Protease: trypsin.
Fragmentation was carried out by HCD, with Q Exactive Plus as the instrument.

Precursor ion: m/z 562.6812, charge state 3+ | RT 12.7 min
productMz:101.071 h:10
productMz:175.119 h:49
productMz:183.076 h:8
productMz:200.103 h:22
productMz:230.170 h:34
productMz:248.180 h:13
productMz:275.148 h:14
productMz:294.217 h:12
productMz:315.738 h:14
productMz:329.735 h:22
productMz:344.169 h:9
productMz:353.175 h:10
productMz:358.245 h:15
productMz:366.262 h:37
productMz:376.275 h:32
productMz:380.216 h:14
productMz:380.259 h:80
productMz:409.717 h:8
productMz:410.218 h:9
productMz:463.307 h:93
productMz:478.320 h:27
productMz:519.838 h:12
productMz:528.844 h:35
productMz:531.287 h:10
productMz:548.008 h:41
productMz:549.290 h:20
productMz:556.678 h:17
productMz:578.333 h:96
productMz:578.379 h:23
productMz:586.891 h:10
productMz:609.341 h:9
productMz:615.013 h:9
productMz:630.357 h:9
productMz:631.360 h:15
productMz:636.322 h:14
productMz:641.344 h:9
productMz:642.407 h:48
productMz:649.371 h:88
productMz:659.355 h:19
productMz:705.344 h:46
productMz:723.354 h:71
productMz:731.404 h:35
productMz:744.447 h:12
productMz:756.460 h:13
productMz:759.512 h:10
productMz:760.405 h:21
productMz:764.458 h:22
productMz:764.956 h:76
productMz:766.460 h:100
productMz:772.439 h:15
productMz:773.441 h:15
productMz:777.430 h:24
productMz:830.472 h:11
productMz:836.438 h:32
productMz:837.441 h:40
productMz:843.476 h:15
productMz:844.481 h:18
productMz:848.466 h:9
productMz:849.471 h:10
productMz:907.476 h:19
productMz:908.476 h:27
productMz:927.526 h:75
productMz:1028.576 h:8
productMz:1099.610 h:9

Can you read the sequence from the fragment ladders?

The uncharged mass of the precursor at m/z 562.6812 (3+) is 1685.022 Da.

y ladder, starting at 19.018 for water plus a proton, read from the C-terminus:
y1 175.119: +156.101 = R
y? 531.287: +356.168 = unidentified residues
y? 630.357: +99.070 = V
y? 731.404: +101.047 = T
y? 830.472: +99.068 = V
y? 927.526: +97.054 = P
y? 1028.576: +101.050 = T
y? 1099.610: +71.034 = A
The whole peptide (MH+) lies 586.42 above the last y ion, matching K(+229.16) with the terminal +229.16

Reading, N- to C-terminus: [TMT6plex]-K[TMT6plex]ATPVTV[356.168 Da]R (unresolved stretches are given as masses).

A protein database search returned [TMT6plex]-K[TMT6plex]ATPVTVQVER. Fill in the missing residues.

Gap 356.168 -> QVE (356.170)
The peptide's calculated mass is 1685.024 Da.

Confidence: 0.99
Peak annotations:
b3^2+: 380.259
y8: 927.526
y1: 175.119
b8^2+: 642.407
b6^2+: 528.844
y6: 731.404
whole tag: 230.170
b5^2+: 478.320
b7^2+: 578.379
b2^2+: 329.735
precursor-18^3+: 556.678
b10^2+: 756.460
b1^2+: 294.217
b6-18^2+: 519.838
y7: 830.472
b3: 759.512
imm Q: 101.071
y4: 531.287
y5: 630.357
y10: 1099.610
y9: 1028.576
Looks chimeric with: [TMT6plex]-M[Oxidation]ATSSLAQADSK[TMT6plex]/3 at m/z 561.97, with y1 376.275, y2 463.307, b3 549.290, y3 578.333, b4 636.322, y4 649.371, b5 723.354, y5 777.430, b6 836.438, y6 848.466, b7 907.476